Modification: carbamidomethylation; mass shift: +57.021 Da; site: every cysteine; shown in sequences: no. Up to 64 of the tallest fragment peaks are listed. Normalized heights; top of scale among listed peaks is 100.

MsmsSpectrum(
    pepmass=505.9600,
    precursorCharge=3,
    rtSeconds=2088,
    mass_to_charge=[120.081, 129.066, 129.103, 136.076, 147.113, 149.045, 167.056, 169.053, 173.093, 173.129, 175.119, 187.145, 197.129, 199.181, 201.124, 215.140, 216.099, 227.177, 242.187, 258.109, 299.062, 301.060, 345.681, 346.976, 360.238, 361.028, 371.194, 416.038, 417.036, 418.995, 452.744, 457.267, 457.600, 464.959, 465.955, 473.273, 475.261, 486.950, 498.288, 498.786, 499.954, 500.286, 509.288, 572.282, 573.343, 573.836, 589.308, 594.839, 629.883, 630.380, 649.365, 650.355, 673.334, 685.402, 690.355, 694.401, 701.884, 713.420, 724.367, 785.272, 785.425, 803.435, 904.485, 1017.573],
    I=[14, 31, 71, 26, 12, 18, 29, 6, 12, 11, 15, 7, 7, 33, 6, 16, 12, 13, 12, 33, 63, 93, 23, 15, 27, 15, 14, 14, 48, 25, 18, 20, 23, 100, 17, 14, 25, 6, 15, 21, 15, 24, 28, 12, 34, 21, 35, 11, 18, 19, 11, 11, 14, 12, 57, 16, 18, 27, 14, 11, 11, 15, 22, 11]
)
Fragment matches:
- 175.12: y1
- 360.24: y3
- 475.26: y4
- 589.31: y5
- 690.36: y6
- 345.68: y6^2
- 803.44: y7
- 904.49: y8
- 452.74: y8^2
- 1017.57: y9
- 509.29: y9^2
- 573.34: y10^2
- 486.95: y13^3
- 713.42: b7
- 572.28: y5-NH3
- 673.33: y6-NH3
- 785.43: y7-H2O
- 120.08: b3-H2O^2
- 499.95: precursor-H2O^3
- 500.29: precursor-NH3^3
Plausible peptides:
1. GKANKITITNDKGR [confident]
Mods: none; Molecular formula: C63H114N22O21; Monoisotopic mass: 1514.8529 Da

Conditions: Organism(s): Homo sapiens. Precursor fragmentation: HCD.